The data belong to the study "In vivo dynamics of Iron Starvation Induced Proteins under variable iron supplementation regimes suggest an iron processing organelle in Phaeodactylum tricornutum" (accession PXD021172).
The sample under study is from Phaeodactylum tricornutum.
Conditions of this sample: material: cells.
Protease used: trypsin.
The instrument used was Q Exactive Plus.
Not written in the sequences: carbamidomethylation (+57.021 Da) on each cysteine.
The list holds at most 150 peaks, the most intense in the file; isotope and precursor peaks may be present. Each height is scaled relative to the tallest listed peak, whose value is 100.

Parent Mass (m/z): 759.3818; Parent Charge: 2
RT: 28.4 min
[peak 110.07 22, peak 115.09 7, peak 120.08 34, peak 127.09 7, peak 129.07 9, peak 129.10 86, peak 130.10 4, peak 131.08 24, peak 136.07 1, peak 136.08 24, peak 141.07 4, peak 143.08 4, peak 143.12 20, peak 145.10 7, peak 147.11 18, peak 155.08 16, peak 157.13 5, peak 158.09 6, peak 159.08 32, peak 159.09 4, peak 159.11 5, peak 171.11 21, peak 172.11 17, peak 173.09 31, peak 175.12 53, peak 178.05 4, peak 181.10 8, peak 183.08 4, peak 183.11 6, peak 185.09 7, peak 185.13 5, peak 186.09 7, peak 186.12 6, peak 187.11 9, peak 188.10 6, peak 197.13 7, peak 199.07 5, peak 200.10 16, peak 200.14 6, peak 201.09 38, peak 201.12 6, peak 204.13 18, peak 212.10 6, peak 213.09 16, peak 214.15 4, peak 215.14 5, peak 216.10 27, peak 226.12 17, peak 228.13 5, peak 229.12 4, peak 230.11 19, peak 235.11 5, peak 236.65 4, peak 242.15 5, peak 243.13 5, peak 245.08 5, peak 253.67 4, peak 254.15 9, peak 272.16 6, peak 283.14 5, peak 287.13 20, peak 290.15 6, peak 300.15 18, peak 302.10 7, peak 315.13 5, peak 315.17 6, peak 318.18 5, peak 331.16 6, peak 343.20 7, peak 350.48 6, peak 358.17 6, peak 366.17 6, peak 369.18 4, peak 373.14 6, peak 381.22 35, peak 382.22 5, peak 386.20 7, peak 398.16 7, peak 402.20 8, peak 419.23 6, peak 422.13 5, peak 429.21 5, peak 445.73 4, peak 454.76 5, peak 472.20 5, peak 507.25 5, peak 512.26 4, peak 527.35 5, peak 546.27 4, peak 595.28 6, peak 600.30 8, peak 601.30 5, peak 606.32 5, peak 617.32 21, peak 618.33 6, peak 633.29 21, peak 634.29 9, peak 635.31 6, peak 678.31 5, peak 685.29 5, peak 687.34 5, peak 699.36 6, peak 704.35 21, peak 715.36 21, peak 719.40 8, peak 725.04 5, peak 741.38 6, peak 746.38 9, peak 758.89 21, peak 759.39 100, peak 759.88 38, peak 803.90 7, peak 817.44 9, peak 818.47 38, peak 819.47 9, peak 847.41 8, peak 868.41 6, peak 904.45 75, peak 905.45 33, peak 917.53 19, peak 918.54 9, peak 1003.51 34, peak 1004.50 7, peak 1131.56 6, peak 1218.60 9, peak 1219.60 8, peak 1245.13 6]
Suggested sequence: AEVSQVGTISANADR - 99%
Modifications: none; Molecular formula: C61H104N20O25; Theoretical neutral mass: 1516.7481 Da; Intensity explained: 25%; Stretches of unproven order: A1-E2, A11-A13
Ions assigned: 175.12 is y1; 290.15 is y2; 546.27 is y5; 633.29 is y6; 746.38 is y7; 847.41 is y8; 904.45 is y9; 1003.51 is y10; 1131.56 is y11; 1218.60 is y12; 201.09 is b2; 300.15 is b3; 158.09 is y1-17; 601.30 is y12-17(2+); 183.08 is b2-18; 369.18 is b4-18; 173.09 is a2; 272.16 is a3; 315.17 is internal VSQ; 386.20 is internal QVGT; 634.29 is y6 isotope; 905.45 is y9 isotope; 1219.60 is y12 isotope